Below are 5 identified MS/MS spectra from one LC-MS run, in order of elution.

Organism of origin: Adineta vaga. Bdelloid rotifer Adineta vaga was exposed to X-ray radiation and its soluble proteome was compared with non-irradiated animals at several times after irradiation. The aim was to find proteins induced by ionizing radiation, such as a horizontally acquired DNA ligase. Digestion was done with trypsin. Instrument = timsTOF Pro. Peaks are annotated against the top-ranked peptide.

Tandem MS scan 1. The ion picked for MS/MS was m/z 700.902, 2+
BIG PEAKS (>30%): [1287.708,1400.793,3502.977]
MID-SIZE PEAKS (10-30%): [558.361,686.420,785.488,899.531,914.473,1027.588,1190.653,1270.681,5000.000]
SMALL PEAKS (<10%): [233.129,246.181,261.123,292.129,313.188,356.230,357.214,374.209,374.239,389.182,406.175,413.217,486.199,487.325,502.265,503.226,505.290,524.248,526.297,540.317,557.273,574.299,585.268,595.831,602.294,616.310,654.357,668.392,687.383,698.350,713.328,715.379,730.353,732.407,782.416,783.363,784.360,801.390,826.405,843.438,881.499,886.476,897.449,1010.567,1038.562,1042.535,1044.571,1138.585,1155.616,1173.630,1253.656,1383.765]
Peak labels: 246.181 y_2, 374.239 y_3, 487.325 y_4, 558.361 y_5, 686.420 y_6, 785.488 y_7, 899.531 y_8, 1027.588 y_9, 1190.653 y_10, 595.831 y_10^2, 1287.708 y_11, 374.209 b_3, 502.265 b_4, 616.310 b_5, 715.379 b_6, 843.438 b_7, 914.473 b_8, 1155.616 b_10, 356.230 y_3-18, 357.214 y_3-17, 1010.567 y_9-17, 1173.630 y_10-17, 1270.681 y_11-17, 698.350 b_6-17, 826.405 b_7-17, 897.449 b_8-17, 1138.585 b_10-17, 687.383 a_6, 886.476 a_8, 1400.793 parent, 233.129 internal-PY-28, 261.123 internal-PY, 292.129 internal-YQ, 313.188 internal-QAL, 389.182 internal-PYQ, 406.175 internal-YQN, 413.217 internal-NVQA, 503.226 internal-PYQN, 602.294 internal-PYQNV, 730.353 internal-PYQNVQ
Top hit: LPYQNVQALQVK
Est. probability: 0.99
Chemical formula: C64H105N17O18
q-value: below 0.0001

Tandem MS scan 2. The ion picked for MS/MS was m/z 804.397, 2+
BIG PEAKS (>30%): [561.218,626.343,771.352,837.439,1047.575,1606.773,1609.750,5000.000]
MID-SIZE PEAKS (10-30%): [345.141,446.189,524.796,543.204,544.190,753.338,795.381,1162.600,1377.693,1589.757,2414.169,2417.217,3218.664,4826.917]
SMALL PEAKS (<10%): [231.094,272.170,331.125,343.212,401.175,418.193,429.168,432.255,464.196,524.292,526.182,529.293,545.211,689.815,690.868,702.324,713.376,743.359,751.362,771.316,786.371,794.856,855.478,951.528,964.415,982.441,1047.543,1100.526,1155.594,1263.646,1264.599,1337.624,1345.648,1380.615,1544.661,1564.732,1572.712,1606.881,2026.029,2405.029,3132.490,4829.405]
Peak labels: 272.170 y_2, 343.212 y_3, 529.293 y_4, 626.343 y_5, 837.439 y_7, 1047.575 y_9, 524.292 y_9^2, 1162.600 y_10, 1263.646 y_11, 1377.693 y_12, 231.094 b_2, 345.141 b_3, 446.189 b_4, 561.218 b_5, 771.352 b_7, 982.441 b_9, 429.168 b_4-17, 543.204 b_5-18, 544.190 b_5-17, 753.338 b_7-18, 418.193 a_4, 743.359 a_7, 795.381 parent-18^2, 331.125 internal-NTD, 524.796 y_9^2 M+1
Top hit: TENTDPLPNPWAPR
Est. probability: 0.99
Chemical formula: C71H106N20O23
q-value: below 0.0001

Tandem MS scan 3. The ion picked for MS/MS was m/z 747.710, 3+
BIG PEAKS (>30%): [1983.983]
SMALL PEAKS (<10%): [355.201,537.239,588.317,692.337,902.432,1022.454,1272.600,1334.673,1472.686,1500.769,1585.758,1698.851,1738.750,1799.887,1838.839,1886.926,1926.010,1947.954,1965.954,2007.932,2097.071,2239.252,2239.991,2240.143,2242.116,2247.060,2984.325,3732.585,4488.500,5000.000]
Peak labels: 537.239 y_4, 1022.454 y_9, 1272.600 y_11, 1472.686 y_13, 1585.758 y_14, 1698.851 y_15, 1799.887 y_16, 1886.926 y_17, 1983.983 y_18, 2097.071 y_19, 355.201 b_4, 1965.954 y_18-18
Top hit: SGLPSTLLAELHGNSNLETC(+57.02)K
Est. probability: 0.99
Chemical formula: C94H157N27O34S
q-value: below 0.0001

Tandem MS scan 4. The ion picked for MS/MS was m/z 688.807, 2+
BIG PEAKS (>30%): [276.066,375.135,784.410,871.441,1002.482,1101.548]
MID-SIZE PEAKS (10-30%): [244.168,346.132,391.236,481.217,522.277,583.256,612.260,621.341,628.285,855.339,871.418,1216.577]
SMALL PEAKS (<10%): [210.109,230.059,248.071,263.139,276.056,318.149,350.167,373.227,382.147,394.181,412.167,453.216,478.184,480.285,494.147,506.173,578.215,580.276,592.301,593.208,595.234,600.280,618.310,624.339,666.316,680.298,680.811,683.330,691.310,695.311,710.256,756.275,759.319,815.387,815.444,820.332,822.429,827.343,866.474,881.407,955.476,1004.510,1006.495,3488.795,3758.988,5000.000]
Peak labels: 244.168 y_2, 391.236 y_3, 522.277 y_4, 621.341 y_5, 784.410 y_6, 871.441 y_7, 1002.482 y_8, 1101.548 y_9, 1216.577 y_10, 276.066 b_2, 375.135 b_3, 506.173 b_4, 593.208 b_5, 756.275 b_6, 855.339 b_7, 373.227 y_3-18, 600.280 y_10-17^2, 248.071 a_2, 478.184 a_4, 827.343 a_7, 680.298 parent-17^2, 263.139 internal-YV, 318.149 internal-VMS, 382.147 internal-MSY, 394.181 internal-YVM, 481.217 internal-VMSY
Top hit: C(+57.02)DVMSYVMFPK
Est. probability: 0.99
Chemical formula: C61H93N13O17S3
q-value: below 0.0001

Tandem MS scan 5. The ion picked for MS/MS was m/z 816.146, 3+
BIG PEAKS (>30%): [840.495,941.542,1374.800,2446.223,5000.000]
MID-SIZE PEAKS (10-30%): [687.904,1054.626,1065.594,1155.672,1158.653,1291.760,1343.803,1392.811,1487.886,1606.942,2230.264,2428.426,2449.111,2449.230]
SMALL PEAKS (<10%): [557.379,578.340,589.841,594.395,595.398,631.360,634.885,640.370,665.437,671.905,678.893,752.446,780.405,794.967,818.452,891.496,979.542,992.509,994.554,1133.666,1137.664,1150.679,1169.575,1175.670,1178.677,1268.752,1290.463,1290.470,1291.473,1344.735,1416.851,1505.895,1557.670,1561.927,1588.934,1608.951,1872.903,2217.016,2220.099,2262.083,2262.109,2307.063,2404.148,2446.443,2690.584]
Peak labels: 557.379 y_5, 840.495 y_8, 941.542 y_9, 1054.626 y_10, 1155.672 y_11, 578.340 y_11^2, 1268.752 y_12, 634.885 y_12^2, 891.496 y_17^2, 594.395 b_6, 665.437 b_7, 994.554 b_10, 1065.594 b_11, 1178.677 b_12, 589.841 b_12^2, 1291.760 b_13, 1392.811 b_14, 1505.895 b_15, 1606.942 b_16, 1137.664 y_11-18, 2230.264 y_22-17, 1374.800 b_14-18, 687.904 b_14-18^2, 1487.886 b_15-18, 1588.934 b_16-18, 794.967 b_16-18^2, 1150.679 a_12, 2446.443 parent
Top hit: AKPALLAAEEALLTITPADIAVVR
Est. probability: 0.90
Chemical formula: C111H192N28O33
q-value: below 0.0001